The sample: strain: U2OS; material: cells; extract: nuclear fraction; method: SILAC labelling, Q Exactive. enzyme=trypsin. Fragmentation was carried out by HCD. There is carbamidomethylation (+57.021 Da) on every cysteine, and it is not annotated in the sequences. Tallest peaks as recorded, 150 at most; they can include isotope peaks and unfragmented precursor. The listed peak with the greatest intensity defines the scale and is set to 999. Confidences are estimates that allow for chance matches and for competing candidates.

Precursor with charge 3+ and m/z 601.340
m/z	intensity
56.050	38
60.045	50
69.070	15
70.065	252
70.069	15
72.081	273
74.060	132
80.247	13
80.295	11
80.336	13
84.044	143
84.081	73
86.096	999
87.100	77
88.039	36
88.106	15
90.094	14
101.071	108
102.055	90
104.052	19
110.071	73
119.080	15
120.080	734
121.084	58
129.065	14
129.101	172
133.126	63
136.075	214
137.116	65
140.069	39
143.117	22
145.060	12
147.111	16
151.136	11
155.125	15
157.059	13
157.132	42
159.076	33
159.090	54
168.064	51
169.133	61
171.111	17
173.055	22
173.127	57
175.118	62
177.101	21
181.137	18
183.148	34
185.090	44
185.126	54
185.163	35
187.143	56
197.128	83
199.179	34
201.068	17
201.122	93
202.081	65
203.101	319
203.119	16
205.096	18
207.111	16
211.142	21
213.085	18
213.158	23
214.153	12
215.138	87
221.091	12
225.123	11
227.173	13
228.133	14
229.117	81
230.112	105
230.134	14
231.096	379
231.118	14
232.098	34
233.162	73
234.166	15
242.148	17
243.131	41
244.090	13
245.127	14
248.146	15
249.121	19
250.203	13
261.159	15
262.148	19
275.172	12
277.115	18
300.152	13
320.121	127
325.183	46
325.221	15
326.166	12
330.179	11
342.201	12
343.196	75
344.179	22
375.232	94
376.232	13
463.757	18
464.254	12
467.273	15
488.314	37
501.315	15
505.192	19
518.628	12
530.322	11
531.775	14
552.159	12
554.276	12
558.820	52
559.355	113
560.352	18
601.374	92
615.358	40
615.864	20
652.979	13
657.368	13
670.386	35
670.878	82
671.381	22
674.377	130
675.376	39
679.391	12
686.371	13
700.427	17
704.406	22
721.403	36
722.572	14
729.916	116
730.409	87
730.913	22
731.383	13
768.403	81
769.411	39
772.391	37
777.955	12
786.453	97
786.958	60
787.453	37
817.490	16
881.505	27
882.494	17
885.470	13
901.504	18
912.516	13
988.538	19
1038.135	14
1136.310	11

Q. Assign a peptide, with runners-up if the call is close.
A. TELTQIKSNIDALLSR
ID confidence: 99%

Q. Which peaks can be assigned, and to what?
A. 175.118 -> y(1)+, 262.148 -> y(2)+, 375.232 -> y(3)+, 488.314 -> y(4)+, 559.355 -> y(5)+, 674.377 -> y(6)+, 988.538 -> y(9)+, 558.820 -> y(10)++, 615.358 -> y(11)++, 679.391 -> y(12)++, 729.916 -> y(13)++, 786.453 -> y(14)++, 231.096 -> b(2)+, 344.179 -> b(3)+, 686.371 -> b(6)+, 901.504 -> b(8)+, 245.127 -> y(2)-NH3+, 670.386 -> y(12)-H2O++, 670.878 -> y(12)-NH3++, 721.403 -> y(13)-NH3++, 213.085 -> b(2)-H2O+, 326.166 -> b(3)-H2O+, 74.060 -> a(1)+, 203.101 -> a(2)+, 300.152 -> int. IDA, 325.183 -> int. LTQ-H2O, 343.196 -> int. LTQ, 60.045 -> imm S, 84.044 -> imm E-H2O, 84.081 -> imm K-NH3, 86.096 -> imm L/I, 88.039 -> imm D, 101.071 -> imm Q, 102.055 -> imm E, 87.100 -> imm L/I M+1, 232.098 -> b(2)+ M+1, 376.232 -> y(3)+ M+1, 615.864 -> y(11)++ M+1, 671.381 -> y(12)-NH3++ M+1, 675.376 -> y(6)+ M+1, 786.958 -> y(14)++ M+1, 787.453 -> y(14)++ M+2

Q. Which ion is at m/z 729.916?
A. The signal at m/z 729.916 is annotated y(13)++: the last 13 residues (TQIKSNIDALLSR), charge 2+.